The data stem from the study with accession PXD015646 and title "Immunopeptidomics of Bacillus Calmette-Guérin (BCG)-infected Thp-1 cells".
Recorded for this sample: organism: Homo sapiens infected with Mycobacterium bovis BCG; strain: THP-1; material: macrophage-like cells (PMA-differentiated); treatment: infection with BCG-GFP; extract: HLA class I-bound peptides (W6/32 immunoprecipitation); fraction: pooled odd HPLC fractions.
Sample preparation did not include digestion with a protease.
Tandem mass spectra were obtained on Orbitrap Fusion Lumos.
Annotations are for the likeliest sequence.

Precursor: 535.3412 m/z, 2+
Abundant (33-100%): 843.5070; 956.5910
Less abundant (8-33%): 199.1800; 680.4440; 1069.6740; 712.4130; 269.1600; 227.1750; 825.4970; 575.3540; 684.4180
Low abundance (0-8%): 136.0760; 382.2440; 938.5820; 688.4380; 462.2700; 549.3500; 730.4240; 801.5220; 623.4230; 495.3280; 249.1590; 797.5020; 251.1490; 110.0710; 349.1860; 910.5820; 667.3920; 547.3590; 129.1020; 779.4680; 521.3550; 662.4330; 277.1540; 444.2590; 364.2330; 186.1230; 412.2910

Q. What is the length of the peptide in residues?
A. Number of residues: 9.

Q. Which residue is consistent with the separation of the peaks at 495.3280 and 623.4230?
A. The gap amounts to 128.0950; the matching residue is lysine (K) at residue mass 128.0950.

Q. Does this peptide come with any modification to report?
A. No modification to report.

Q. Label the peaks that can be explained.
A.
imm H 110.0710
imm Y 136.0760
int. GK 186.1230
a2 199.1800
b2 227.1750
int. LY-CO 249.1590
y2-H2O 251.1490
y2 269.1600
int. LY 277.1540
int. YGK 349.1860
y3-H2O 364.2330
y3 382.2440
int. GKII 412.2910
int. LYGK 462.2700
y4 495.3280
a5 547.3590
b5 575.3540
y5 623.4230
y6 680.4440
b6 688.4380
b7 801.5220
y7 843.5070
a8 910.5820
b8 938.5820
y8 956.5910
precursor 1069.6740

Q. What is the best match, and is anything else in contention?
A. {"ILYGKIIHL": 0.99}

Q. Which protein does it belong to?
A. Chromosome transmission fidelity protein 8 homolog (CHTF8, P0CG13, Homo sapiens), residues 58 to 66.

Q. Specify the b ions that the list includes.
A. b2, b5, b6, b7 and b8.